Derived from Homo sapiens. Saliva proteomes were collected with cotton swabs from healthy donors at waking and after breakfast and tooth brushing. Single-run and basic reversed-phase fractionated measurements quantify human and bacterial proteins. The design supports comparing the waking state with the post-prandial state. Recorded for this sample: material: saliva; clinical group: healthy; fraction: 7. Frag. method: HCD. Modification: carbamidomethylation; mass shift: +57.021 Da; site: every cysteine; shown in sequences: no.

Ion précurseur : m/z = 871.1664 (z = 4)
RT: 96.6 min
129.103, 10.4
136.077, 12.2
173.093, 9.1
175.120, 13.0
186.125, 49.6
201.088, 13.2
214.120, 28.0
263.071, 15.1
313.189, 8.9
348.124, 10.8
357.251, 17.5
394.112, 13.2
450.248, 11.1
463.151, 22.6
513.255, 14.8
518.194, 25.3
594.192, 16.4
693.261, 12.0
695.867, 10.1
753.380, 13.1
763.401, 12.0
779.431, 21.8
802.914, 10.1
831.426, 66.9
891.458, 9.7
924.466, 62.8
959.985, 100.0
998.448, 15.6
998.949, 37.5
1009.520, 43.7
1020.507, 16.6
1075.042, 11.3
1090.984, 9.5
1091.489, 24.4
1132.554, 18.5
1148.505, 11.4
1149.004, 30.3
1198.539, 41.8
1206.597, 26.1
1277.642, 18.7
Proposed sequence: WMRQ[Deamidated]QRAEMDMVAWGVDLASVEQHINSHR (tentative) / WMRQQ[Deamidated]RAEMDMVAWGVDLASVEQHINSHR (tentative) / WMRQQRAEMDMVAWGVDLASVEQHINSHR selected as M+1 (speculative)
From protein: Desmoplakin (DSP, P15924)
Taxon: Homo sapiens
Precursor neutral mass: 3480.636 Da
Ions assigned for the leading candidate:
int AE-CO	173.093
y1	175.120
int AE	201.088
y4	513.255
y12 2+	695.867
y13 2+	753.380
y6	763.401
y14 2+	802.914
y15 2+	831.426
y7	891.458
y16 2+	924.466
y17 2+	959.985
y18 2+	1009.520
y8	1020.507
y19 2+	1075.042
y20 2+	1132.554
y10	1206.597
y11	1277.642